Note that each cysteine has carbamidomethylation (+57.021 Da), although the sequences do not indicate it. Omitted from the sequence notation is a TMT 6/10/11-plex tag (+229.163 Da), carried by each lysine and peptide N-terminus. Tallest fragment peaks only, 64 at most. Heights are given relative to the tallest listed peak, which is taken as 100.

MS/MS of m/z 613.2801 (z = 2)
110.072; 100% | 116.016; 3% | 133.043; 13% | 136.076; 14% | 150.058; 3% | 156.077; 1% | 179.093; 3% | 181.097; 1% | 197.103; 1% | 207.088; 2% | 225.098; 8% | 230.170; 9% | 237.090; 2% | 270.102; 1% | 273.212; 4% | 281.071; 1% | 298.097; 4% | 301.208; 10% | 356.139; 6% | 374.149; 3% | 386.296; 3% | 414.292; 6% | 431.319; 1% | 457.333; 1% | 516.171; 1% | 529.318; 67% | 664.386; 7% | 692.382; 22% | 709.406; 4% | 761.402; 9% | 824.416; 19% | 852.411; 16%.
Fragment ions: 150.06 (y1 +M); 237.09 (y2 +S); 374.15 (y3 +H); 301.21 (b1 +A); 414.29 (b2 +L); 529.32 (b3 +D); 692.38 (b4 +Y); 852.41 (b5 +C); 356.14 (y3-18); 516.17 (y4-18); 273.21 (a1); 386.30 (a2); 664.39 (a4); 824.42 (a5); 197.10 (int HS-28); 207.09 (int HS-18); 225.10 (int HS); 270.10 (int CH-28); 298.10 (int CH); 110.07 (H immonium); 133.04 (C(cam) immonium); 136.08 (Y immonium); 230.17 (whole tag)
Best hit: ALDYCHSM - confident, 99%
Molecular formula: C49[13C]4H81N12[15N]O16S2; Error: -1.1 ppm; Share of listed intensity explained: 93%; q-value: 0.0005; Residues whose order the peaks leave open: none

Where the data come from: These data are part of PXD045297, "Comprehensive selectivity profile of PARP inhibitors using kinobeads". The biological material was derived from Homo sapiens. Recorded for this sample: material: lysate mix of HEK293, K-562, HepG2 cells and placenta; method: kinobeads pull-down, TMT labelled. Protein digestion was performed with trypsin.